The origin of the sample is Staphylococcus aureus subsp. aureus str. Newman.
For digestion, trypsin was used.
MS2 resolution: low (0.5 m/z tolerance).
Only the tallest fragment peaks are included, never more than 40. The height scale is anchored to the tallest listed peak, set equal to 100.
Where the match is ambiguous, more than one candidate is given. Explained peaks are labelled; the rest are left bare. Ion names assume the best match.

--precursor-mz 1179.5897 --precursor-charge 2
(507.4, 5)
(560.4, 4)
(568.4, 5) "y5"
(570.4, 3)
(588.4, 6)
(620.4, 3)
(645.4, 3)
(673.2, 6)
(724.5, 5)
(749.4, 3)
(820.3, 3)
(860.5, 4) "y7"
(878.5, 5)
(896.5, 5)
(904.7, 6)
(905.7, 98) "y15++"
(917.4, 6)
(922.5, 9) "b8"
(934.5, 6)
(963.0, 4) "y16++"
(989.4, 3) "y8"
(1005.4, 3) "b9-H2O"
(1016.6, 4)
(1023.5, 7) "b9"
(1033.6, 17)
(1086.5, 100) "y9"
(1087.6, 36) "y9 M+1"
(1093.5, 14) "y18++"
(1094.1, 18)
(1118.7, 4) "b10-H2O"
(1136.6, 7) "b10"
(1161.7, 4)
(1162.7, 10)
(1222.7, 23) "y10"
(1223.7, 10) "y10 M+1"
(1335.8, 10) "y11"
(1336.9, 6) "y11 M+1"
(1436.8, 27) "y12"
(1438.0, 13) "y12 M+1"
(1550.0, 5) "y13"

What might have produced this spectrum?
GDFNDPYITLK[+8.0142]PEYEAAQIR[+10.0083]
Assignment confidence: confident, 99%

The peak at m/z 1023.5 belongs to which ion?
It is b9 at m/z 1023.5: the first 9 residues (GDFNDPYIT), charge 1+.

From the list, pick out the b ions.
b8, b9 and b10.

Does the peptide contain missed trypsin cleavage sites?
Missed cleavages: none.

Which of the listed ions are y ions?
y5, y7, y8, y9, y10, y11, y12, y13, y15, y16 and y18.